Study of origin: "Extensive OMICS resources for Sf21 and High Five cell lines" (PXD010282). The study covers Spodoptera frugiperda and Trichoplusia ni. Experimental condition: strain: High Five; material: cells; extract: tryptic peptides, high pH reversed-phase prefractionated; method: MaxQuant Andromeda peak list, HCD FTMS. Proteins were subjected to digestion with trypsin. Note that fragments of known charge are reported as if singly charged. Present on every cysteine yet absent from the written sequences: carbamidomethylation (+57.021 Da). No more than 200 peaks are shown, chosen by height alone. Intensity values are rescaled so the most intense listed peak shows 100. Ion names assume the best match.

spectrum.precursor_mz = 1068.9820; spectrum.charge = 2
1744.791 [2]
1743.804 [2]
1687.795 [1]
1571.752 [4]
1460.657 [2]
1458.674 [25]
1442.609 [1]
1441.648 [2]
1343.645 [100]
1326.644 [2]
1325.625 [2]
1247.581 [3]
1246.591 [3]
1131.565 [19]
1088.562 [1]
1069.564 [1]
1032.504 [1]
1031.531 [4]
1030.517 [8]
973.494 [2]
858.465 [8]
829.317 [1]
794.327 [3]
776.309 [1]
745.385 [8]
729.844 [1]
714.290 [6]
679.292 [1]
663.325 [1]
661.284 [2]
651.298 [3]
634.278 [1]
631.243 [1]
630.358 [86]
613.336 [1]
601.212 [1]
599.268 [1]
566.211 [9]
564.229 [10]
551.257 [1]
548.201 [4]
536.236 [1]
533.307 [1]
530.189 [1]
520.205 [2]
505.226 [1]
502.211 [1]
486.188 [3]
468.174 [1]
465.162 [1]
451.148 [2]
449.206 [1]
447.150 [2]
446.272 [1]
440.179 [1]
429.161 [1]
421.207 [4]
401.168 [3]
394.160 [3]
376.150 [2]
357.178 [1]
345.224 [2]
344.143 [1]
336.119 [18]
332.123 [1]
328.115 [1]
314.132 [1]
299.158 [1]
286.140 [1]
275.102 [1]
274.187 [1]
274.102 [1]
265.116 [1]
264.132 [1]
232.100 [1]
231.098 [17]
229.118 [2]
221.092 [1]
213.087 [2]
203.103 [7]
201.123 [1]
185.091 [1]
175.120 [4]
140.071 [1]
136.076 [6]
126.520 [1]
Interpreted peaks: 136.076 -> Imm-Y, 175.120 -> y_1, 185.091 -> internal PS, 201.123 -> internal DI-CO, 203.103 -> a_2, 213.087 -> b_2-H2O, 221.092 -> internal YG, 229.118 -> internal DI, 231.098 -> b_2, 232.100 -> b_2 M+1, 274.102 -> internal DTG, 274.187 -> y_2, 286.140 -> internal GDI, 314.132 -> internal PDT, 328.115 -> internal DPD, 336.119 -> internal YGD, 344.143 -> internal DID, 345.224 -> y_3, 357.178 -> internal PSTA, 376.150 -> b_3-H2O, 394.160 -> b_3, 401.168 -> internal GDID, 429.161 -> internal DPDT, 446.272 -> y_4, 449.206 -> internal YGDI, 465.162 -> internal EYGD, 533.307 -> y_5, 548.201 -> b_5-H2O, 566.211 -> b_5, 599.268 -> internal PDTGDI, 613.336 -> y_6-NH3, 630.358 -> y_6, 651.298 -> a_6, 661.284 -> b_6-H2O, 663.325 -> y_13-H2O++, 679.292 -> b_6, 729.844 -> y_14++, 745.385 -> y_7, 776.309 -> b_7-H2O, 794.327 -> b_7, 858.465 -> y_8, 973.494 -> y_9, 1030.517 -> y_10, 1131.565 -> y_11, 1246.591 -> y_12, 1325.625 -> y_13-H2O, 1343.645 -> y_13, 1441.648 -> y_14-NH3, 1458.674 -> y_14, 1571.752 -> y_15, 1743.804 -> y_17
Putative IDs:
* TEYGDIDPDTGDIDPSTAVR 99%
Molecular formula: C89H137N23O38
Intensity explained: 87%
Cleavages seen: 17 of 19
Measured neutral mass: 2135.949 Da
Residues whose order the peaks leave open: T1-E2, G4-D5